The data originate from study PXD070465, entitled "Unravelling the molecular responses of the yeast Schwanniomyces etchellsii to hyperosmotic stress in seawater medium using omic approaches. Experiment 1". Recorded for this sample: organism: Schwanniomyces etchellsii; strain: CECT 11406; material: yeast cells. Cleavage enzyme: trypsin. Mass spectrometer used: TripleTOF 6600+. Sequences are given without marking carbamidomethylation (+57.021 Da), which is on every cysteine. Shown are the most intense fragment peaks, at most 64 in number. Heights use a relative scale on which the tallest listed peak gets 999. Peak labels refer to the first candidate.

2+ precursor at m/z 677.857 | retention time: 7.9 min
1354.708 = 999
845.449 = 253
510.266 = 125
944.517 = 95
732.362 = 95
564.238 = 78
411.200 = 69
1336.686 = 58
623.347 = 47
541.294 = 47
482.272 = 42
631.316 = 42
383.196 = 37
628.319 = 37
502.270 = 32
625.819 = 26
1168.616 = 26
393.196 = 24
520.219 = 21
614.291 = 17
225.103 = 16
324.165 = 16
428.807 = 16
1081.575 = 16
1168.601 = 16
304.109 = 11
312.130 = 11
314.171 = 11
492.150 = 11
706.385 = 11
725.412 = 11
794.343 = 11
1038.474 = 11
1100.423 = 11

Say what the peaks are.
y4 (502.270), y5 +E (631.316), y6 +T (732.362), y7 +L (845.449), y8 +V (944.517), y9 +H (1081.575), y9^2 (541.294), y10 +S (1168.601), y11^2 +S (628.319), b4 (411.200), b5 +V (510.266), b6 +L (623.347), y5-17 (614.291), b4-18 (393.196), b7-18 (706.385), a5 (482.272), p (1354.708), int SSH (312.130), int SHV (324.165)

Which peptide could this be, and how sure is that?
VSSHVLTENNVR
Probability correct: 0.99

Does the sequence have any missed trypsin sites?
No missed cleavages.